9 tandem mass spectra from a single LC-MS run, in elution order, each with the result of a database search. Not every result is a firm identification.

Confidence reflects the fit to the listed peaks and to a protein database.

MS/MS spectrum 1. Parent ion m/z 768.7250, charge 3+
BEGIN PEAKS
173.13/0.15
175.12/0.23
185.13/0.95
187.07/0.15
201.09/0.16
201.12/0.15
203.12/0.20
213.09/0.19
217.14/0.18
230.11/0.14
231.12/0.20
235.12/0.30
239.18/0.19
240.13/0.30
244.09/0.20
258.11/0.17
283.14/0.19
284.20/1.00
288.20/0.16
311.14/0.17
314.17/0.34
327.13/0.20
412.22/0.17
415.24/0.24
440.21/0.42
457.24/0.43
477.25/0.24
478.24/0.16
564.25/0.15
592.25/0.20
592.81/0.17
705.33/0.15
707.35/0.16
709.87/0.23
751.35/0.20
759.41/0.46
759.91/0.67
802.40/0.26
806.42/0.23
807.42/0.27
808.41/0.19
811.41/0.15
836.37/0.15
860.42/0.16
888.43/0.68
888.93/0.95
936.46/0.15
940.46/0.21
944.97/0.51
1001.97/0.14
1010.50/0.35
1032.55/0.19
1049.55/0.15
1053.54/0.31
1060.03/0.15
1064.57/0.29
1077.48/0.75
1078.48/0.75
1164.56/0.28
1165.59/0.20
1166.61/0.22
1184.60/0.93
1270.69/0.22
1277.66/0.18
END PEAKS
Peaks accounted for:
- 185.13: b2
- 244.09: internal GDA
- 283.14: internal ANP
- 284.20: b3
- 415.24: b4
- 457.24: internal LNTQ
- 592.81: y10 2+
- 709.87: y12 2+
- 802.40: y14 2+
- 888.43: y16 2+
- 888.93: y16 2+ isotope
- 936.46: y17-NH3 2+
- 944.97: y17 2+
- 1001.97: y18-NH3 2+
- 1010.50: y18 2+
- 1060.03: y19 2+
- 1166.61: y10-H2O
- 1184.60: y10
Suggested sequence: ALVMIGDANPHPPSYHLNTQK via the M+1 peak (90%)
Formula: C102H159N29O30S
Organism: Nematostella vectensis

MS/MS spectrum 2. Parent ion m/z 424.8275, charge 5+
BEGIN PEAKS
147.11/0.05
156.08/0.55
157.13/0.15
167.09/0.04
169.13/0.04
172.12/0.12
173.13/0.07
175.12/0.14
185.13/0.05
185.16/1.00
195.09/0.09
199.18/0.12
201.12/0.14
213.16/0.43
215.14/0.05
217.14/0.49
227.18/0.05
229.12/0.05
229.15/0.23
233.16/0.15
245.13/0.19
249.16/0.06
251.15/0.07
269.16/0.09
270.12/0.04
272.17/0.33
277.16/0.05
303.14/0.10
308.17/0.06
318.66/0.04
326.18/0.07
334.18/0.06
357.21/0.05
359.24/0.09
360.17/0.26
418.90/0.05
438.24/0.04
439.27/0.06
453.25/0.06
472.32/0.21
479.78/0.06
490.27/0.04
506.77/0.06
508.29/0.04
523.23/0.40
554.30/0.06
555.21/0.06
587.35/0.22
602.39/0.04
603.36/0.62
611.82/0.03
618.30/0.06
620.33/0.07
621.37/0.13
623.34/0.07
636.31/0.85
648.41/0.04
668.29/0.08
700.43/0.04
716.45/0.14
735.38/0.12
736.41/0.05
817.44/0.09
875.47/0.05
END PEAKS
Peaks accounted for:
- 251.15: y2-H2O
- 269.16: y2
- 308.17: y3-H2O
- 326.18: y3
- 438.24: y8 2+
- 439.27: y4
- 506.77: y9 2+
- 554.30: y5
- 611.82: y11-NH3 2+
- 620.33: y11 2+
- 875.47: y8
Suggested sequence: VNTHSDLINLHHALDLGHL via the M+1 peak (90%)
Formula: C93H147N29O28

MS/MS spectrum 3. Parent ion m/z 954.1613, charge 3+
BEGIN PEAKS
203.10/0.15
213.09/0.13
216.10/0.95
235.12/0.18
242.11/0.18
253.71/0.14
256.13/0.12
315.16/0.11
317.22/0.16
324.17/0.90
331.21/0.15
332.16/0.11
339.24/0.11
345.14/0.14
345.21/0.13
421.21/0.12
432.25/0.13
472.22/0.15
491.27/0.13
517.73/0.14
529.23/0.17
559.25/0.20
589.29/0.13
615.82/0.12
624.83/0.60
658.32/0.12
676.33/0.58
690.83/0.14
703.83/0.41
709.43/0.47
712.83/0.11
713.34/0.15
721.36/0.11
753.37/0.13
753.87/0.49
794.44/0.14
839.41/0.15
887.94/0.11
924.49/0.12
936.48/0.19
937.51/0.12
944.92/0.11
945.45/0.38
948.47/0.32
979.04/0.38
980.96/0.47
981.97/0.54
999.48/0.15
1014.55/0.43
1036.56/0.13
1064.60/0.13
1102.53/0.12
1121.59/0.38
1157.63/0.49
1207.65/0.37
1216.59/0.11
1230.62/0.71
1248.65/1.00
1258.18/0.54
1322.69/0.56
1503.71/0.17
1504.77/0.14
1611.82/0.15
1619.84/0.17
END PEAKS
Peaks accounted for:
- 203.10: internal TT
- 213.09: internal PD
- 216.10: b2
- 315.16: internal KGE
- 317.22: y3
- 339.24: internal PIK
- 345.14: b3
- 432.25: y4
- 529.23: b5-H2O
- 615.82: y11-H2O 2+
- 624.83: y11 2+
- 794.44: y7
- 979.04: y18 2+
- 1014.55: y19 2+
- 1036.56: y9
- 1121.59: y21 2+
- 1207.65: y23 2+
- 1248.65: y11
- 1258.18: y24 2+
- 1322.69: y25 2+
- 1611.82: b16
Suggested sequence: SQETTADVAPIKGEALPDLEYAKDVAK via the M+1 peak (90%)
Formula: C125H203N31O45
Organism: Nematostella vectensis

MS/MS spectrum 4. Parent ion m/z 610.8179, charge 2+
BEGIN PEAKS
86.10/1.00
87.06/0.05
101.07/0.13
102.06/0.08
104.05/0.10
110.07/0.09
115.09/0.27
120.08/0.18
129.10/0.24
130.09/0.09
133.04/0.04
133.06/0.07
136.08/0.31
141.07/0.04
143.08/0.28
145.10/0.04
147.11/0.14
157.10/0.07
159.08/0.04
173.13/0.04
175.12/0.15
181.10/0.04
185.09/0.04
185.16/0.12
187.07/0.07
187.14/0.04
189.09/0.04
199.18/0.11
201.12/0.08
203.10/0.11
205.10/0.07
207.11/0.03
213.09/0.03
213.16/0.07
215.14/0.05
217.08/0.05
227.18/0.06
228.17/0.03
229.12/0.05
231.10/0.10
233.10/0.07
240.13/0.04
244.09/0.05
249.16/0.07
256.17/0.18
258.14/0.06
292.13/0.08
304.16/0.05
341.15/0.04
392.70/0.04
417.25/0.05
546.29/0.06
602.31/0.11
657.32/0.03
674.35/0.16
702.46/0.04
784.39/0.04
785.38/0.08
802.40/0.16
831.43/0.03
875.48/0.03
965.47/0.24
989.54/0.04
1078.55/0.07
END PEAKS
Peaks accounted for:
- 86.10: imm. L/I
- 101.07: imm. Q
- 102.06: imm. E
- 104.05: imm. M
- 129.10: y1-H2O
- 130.09: y1-NH3
- 147.11: y1
- 203.10: a2
- 213.09: b2-H2O
- 231.10: b2
- 258.14: y2-NH3
- 989.54: y8
Suggested sequence: TEMDLLELQK via the M+1 peak (30%)

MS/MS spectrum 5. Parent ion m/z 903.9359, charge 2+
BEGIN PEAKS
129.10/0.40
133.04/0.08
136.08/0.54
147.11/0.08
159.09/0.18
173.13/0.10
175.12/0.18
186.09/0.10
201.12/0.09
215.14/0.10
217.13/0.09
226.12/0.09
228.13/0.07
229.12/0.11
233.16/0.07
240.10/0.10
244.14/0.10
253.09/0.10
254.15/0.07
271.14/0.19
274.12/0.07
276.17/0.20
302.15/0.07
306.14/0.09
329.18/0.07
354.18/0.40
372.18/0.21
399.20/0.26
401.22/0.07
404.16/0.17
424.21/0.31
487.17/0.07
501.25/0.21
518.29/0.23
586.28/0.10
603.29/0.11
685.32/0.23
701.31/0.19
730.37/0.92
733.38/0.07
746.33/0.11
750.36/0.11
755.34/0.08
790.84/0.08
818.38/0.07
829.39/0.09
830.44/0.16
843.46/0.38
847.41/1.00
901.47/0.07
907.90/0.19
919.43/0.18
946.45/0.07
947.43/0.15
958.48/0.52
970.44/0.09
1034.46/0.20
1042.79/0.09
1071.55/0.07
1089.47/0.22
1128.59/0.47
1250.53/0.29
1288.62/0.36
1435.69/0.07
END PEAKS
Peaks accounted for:
- 133.04: imm. C(cam)
- 175.12: y1
- 271.14: b3
- 276.17: y2
- 306.14: internal GTF
- 354.18: b4-H2O
- 372.18: b4
- 501.25: b5-H2O
- 518.29: y4
- 730.37: y6
- 843.46: y7
- 958.48: y8
- 1071.55: y9
- 1128.59: y10
- 1288.62: y11
- 1435.69: y12
Suggested sequence: [Carbamyl]-GLGTFC[Carbamidomethyl]GIDLPDLETR (85%)
Formula: C77H123N21O27S

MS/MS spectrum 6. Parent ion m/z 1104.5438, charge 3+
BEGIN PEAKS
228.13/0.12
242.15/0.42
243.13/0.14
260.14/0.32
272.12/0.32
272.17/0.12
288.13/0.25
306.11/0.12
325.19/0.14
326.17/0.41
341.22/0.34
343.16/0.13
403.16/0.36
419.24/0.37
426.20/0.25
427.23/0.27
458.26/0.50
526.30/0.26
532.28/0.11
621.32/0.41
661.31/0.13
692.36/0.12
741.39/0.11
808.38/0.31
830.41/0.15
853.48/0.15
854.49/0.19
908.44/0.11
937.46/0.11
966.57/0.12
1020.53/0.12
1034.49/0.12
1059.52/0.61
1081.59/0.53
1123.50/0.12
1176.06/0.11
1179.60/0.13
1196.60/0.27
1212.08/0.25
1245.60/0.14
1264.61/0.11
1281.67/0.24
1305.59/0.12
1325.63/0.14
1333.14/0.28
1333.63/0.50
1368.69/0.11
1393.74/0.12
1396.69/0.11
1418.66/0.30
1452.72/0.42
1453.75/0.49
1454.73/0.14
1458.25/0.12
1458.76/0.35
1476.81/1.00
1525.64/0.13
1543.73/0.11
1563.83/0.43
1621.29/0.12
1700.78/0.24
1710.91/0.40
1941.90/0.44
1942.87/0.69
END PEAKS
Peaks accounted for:
- 272.17: y2
- 419.24: y3
- 532.28: b5
- 741.39: b8-H2O
- 1059.52: y8
- 1212.08: y20 2+
- 1333.63: y23 2+
- 1418.66: y25 2+
- 1700.78: y14
Suggested sequence: LITM[Oxidation]GLGGEAYLN[Deamidated]FIGNEFGHPEWLDFPR via the M+1 peak (50%); or LITM[Oxidation]GLGGEAYLNFIGNEFGHPEWLDFPR via the M+2 peak (35%)
Deamidation and a 13C precursor both add about 1 Da.
Organism: Nematostella vectensis

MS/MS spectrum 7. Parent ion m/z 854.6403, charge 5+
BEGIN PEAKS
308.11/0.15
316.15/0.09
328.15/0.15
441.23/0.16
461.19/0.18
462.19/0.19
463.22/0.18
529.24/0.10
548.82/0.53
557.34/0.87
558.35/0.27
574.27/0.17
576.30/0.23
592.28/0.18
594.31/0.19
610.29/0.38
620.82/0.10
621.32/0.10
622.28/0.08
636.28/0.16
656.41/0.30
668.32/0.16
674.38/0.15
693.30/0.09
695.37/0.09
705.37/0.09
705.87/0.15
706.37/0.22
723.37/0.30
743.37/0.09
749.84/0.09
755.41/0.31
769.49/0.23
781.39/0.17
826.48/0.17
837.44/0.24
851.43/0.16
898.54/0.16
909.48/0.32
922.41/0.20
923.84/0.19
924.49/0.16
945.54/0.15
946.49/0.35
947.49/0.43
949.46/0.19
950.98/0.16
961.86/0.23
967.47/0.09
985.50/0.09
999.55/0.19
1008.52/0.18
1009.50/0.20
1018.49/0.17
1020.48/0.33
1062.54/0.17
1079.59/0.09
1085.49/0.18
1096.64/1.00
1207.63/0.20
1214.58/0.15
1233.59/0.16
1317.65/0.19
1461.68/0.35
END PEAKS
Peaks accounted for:
- 308.11: b2
- 328.15: internal PTE
- 441.23: internal LPTE
- 548.82: y10 2+
- 557.34: y5
- 622.28: b4
- 636.28: b8 2+
- 656.41: y6
- 693.30: b9 2+
- 749.84: b10 2+
- 769.49: y7
- 898.54: y8
- 922.41: b6
- 923.84: y24 3+
- 999.55: y26 3+
- 1096.64: y10
Suggested sequence: FC[Carbamidomethyl]WKHYYWNLTNEGITYLRDFLHLPTEIVPATLR via the M+2 peak (80%); or FC[Carbamidomethyl]WKHYYWNLTN[Deamidated]EGITYLRDFLHLPTEIVPATLR via the M+1 peak (5%)
Deamidation and a 13C precursor both add about 1 Da.
Organism: Nematostella vectensis

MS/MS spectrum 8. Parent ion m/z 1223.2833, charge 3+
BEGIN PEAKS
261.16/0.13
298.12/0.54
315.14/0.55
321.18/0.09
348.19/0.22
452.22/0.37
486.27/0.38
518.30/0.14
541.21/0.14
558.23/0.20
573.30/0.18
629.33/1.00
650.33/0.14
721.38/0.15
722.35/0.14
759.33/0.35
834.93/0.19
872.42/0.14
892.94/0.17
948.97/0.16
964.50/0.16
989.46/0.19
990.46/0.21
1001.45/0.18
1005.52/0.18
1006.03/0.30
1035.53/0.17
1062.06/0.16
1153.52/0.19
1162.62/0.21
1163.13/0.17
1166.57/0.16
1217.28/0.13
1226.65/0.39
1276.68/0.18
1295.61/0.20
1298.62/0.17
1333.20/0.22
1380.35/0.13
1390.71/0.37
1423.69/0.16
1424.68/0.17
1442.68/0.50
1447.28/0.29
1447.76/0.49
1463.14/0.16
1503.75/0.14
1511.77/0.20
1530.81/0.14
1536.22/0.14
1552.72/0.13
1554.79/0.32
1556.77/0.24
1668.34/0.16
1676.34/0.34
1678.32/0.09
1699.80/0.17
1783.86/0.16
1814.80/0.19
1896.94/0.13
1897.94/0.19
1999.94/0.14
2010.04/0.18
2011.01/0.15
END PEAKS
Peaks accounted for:
- 298.12: b2-NH3
- 315.14: b2
- 321.18: y3
- 452.22: y4
- 541.21: b4-NH3
- 558.23: b4
- 834.93: y15 2+
- 948.97: y17 2+
- 1005.52: y18 2+
- 1062.06: y19 2+
- 1226.65: y22 2+
- 1298.62: y11
- 1333.20: y24 2+
- 1390.71: y25 2+
- 1424.68: y13-H2O
- 1442.68: y13
- 1447.28: y26 2+
- 1554.79: y28 2+
- 1676.34: y30 2+
- 1783.86: y16
- 1896.94: y17
- 1897.94: y17 isotope
- 2010.04: y18
Suggested sequence: WQNESQLDNVESLILLDLIGSPRPAFYDMSSK via the M+2 peak (90%)
Formula: C163H253N41O53S
Organism: Nematostella vectensis

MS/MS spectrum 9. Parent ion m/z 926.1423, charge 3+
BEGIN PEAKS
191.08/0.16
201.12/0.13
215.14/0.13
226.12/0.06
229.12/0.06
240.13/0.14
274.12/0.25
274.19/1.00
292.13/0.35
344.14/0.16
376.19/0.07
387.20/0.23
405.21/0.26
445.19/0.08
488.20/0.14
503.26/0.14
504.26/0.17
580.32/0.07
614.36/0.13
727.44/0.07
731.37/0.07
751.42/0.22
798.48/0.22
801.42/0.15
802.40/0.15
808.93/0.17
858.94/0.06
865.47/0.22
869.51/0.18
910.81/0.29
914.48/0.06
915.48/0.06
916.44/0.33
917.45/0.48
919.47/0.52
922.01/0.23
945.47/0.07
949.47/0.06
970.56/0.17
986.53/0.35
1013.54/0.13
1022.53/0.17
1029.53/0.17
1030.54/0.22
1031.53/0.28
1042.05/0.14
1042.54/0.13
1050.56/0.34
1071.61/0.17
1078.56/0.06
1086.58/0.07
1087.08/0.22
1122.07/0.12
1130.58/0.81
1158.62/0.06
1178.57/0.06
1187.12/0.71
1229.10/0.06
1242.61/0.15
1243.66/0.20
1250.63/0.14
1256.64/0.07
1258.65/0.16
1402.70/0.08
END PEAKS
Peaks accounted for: none made
Suggested sequence: unassigned

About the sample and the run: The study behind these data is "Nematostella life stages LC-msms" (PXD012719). Species: Nematostella vectensis. The protease here was trypsin. The measurements used Q Exactive as the mass spectrometer and HCD for fragmentation.